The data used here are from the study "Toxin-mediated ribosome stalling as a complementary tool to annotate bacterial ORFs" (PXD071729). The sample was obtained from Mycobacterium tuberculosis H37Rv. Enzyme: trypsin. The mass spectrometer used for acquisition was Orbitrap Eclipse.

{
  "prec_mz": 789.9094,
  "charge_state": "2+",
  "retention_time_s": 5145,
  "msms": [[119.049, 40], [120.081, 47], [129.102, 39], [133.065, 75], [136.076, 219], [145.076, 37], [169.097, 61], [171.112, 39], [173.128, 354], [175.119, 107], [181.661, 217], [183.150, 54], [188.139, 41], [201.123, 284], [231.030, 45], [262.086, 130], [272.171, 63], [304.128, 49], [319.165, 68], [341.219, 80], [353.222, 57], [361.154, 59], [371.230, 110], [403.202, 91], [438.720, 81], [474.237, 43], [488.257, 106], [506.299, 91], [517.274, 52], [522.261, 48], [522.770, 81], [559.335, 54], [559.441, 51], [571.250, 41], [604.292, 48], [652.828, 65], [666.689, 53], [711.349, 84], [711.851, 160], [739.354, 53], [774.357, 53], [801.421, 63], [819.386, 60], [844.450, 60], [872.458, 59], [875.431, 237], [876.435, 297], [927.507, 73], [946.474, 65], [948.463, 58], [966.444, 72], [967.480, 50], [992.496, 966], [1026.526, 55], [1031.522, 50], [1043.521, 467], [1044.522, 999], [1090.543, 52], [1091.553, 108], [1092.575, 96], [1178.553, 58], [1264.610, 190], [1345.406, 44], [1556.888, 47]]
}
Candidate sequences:
#1 LLNM[Oxidation]VPYFQANPR (90%)
Chemical formula: C72H111N19O19S; Mass error: +1.1 ppm; Protein's organism: Mycobacterium tuberculosis; Precursor neutral mass: 1577.804 Da; Stretches of unproven order: L1-N3, P6-N11
Assignments:
immonium F 120.081
immonium Y 136.076
y1+ 175.119
y2+ 272.171
b3+ 341.219
int. NM[Oxidation]V 361.154
int. LNM[Oxidation]V 474.237
b4+ 488.257
y8+ 992.496
y9+ 1091.553
Apparently also in the isolation window: TVIGYPAPNLMDTGK/2 at m/z 788.91, with b2+ 201.123, b4+ 371.230, y8+ 875.431, y9+ 946.474, y10+ 1043.521